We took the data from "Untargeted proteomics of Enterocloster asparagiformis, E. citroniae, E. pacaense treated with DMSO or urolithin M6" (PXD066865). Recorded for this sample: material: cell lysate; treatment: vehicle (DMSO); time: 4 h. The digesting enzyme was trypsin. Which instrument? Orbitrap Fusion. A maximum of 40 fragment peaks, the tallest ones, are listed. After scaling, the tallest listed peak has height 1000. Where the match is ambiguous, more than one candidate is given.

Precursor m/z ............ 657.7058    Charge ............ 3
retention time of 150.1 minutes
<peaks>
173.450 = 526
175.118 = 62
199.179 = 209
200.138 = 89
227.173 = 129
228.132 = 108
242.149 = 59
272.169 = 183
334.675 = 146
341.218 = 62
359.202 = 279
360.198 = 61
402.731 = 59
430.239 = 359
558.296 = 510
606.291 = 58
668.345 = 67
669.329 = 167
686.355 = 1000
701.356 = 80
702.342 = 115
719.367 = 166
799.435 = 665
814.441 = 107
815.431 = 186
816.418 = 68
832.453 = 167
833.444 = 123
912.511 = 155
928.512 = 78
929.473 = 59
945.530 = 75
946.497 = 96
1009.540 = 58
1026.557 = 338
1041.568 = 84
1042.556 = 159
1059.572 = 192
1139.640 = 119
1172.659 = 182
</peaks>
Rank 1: LLTYNNILNILQQASPR, secure, 99%
Chemical formula: C88H147N25O26
Calculated mass: 1970.0949 Da
Error: +0.3 ppm
Bond coverage: 12 of 16
Protein: Galactoside ABC transporter permease (WMQ36_28045, A0ABV1DEL7)
Measured neutral mass: 1970.096 Da
Stretches of unproven order: T3-N6
Assigned peaks: 175.12 = y1 +R | 272.17 = y2 +P | 359.20 = y3 +S | 430.24 = y4 +A | 558.30 = y5 +Q | 686.36 = y6 +Q | 799.44 = y7 +L | 912.51 = y8 +I | 1026.56 = y9 +N | 1139.64 = y10 +L | 227.17 = b2 +LL | 719.37 = b6 | 832.45 = b7 +I | 945.53 = b8 +L | 1059.57 = b9 +N | 1172.66 = b10 +I | 668.35 = y6-H2O | 669.33 = y6-NH3 | 334.68 = y6-H2O++ | 1009.54 = y9-NH3 | 701.36 = b6-H2O | 702.34 = b6-NH3 | 814.44 = b7-H2O | 815.43 = b7-NH3 | 928.51 = b8-NH3 | 1041.57 = b9-H2O | 1042.56 = b9-NH3 | 199.18 = a2 | 200.14 = internal NI-CO | 228.13 = internal NI | 242.15 = internal LQ | 341.22 = internal NIL